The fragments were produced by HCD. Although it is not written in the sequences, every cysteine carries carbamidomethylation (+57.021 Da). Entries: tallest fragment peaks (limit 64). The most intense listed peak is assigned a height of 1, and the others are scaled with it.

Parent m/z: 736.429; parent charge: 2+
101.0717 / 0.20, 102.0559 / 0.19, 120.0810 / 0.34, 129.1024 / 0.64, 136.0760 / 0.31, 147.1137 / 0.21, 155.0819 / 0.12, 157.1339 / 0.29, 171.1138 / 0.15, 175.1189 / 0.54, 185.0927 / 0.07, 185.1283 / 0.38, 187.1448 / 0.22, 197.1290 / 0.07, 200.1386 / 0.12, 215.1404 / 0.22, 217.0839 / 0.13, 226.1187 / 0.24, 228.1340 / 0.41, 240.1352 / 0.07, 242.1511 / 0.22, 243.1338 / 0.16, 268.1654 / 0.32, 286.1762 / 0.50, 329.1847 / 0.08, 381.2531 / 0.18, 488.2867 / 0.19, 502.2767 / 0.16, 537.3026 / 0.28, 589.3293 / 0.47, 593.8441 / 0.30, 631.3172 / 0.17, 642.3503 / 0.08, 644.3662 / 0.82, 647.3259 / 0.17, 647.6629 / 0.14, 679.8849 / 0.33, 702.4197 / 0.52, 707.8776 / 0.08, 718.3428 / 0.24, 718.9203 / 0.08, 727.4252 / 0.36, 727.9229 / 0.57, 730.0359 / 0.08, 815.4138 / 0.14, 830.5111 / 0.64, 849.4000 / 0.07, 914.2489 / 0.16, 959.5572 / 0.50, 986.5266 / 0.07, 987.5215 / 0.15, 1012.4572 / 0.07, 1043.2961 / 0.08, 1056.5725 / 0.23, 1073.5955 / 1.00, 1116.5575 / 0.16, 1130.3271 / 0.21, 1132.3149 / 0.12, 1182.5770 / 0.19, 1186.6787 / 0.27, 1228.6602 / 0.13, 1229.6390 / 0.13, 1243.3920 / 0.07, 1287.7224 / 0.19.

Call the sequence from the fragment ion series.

Neutral precursor mass: 1470.843 Da, from m/z 736.429 at charge 2+.

y ladder, read from the C-terminal end, beginning with water plus a proton (19.018):
y1 175.1189: +156.1011 = R
y ion 488.2867: +313.1678 = unidentified residues
y ion 589.3293: +101.0426 = T
y ion 702.4197: +113.0904 = L/I
y ion 830.5111: +128.0914 = K
y ion 959.5572: +129.0461 = E
y ion 1073.5955: +114.0383 = N
y ion 1186.6787: +113.0832 = L/I
y ion 1287.7224: +101.0437 = T
MH+ - last y ion: 184.13 = a gap (could be A + L/I, in either order)

Reading the b ions from the N-terminus, with a proton (1.007) as the start:
b2 185.1283: +184.1210 = a gap (could be A + L/I, in either order)
b3 286.1762: +101.0479 = T
b ion 642.3503: +356.1741 = unidentified residues

Sequence with mass gaps: (184.1210 Da)TLNEKLT(313.1678 Da)R. Mass does not tell L from I, so L stands for either.

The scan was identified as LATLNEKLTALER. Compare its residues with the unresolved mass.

184.1210: LA, 184.121 by calculation
313.1678: ALE, 313.164 by calculation
Total: 1470.841 Da calculated, 1470.843 Da from the precursor.

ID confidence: 0.99
Fragment ions: 1073.5955 -> y9, 644.3662 -> y11^2, 830.5111 -> y7, 727.9229 -> prec-NH3^2, 175.1189 -> y1, 702.4197 -> y6, 286.1762 -> b3, 959.5572 -> y8, 589.3293 -> y5, 228.1340 -> internal-LN, 185.1283 -> b2, 727.4252 -> prec-H2O^2, 679.8849 -> y12^2, 268.1654 -> b3-H2O, 593.8441 -> y10^2, 157.1339 -> a2, 537.3026 -> y9^2, 1186.6787 -> y10, 1056.5725 -> y9-NH3, 187.1448 -> internal-TL-CO, 215.1404 -> internal-TL, 488.2867 -> y4, 1287.7224 -> y11, 102.0559 -> immonium E, 381.2531 -> b4-H2O, 243.1338 -> internal-LE, 200.1386 -> internal-LN-CO, 642.3503 -> b6, 329.1847 -> internal-TLN, 197.1290 -> internal-TL-H2O